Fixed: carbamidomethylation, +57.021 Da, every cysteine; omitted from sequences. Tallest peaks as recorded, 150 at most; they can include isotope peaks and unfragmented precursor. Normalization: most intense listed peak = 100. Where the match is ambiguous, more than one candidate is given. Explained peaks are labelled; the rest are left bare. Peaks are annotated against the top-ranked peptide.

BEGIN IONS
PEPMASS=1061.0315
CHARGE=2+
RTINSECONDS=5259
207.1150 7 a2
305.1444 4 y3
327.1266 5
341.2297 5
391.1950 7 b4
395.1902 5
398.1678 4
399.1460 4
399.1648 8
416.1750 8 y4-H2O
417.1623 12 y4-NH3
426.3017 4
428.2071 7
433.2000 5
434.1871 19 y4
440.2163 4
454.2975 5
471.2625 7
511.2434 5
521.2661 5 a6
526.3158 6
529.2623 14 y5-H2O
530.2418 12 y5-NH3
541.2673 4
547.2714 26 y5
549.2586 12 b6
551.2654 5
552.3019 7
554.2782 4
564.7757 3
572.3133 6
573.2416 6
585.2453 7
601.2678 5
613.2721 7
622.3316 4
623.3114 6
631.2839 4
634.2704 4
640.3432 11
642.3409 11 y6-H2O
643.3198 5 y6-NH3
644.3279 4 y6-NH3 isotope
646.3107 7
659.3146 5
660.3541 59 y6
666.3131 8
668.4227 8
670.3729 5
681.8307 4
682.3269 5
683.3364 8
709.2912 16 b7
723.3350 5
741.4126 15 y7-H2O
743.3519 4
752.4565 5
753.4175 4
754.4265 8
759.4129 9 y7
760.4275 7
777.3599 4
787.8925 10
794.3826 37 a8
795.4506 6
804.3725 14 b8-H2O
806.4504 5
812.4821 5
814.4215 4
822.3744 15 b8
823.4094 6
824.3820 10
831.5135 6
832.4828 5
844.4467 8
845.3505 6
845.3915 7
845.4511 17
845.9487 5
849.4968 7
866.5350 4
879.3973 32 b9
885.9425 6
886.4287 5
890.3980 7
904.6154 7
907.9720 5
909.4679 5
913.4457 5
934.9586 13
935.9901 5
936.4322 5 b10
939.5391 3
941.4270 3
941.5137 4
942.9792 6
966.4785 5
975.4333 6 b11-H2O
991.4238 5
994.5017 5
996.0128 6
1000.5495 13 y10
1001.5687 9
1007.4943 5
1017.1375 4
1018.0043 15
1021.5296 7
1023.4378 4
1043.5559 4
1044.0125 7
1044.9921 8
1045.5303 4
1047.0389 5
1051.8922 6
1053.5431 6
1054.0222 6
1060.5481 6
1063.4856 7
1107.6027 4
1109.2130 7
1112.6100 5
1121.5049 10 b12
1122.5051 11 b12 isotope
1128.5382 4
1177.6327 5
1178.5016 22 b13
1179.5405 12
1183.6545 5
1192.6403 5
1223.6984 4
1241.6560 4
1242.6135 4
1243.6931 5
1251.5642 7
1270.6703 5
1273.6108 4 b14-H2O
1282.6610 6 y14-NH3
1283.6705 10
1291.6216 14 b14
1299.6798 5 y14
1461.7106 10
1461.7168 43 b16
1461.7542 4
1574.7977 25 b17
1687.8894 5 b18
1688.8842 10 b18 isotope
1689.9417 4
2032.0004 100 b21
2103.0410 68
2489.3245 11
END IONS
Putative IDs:
#1 YAVGSACIGGGQGIAVIIENTA (99%)
PTMs: only the fixed ones
Chemical formula: C91H149N25O31S
Cleavages seen: 15 of 21

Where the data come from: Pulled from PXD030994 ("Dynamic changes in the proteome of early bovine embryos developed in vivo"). Sample species: Bos taurus. Enzymatic digestion was performed using trypsin. Instrument of acquisition: timsTOF Pro.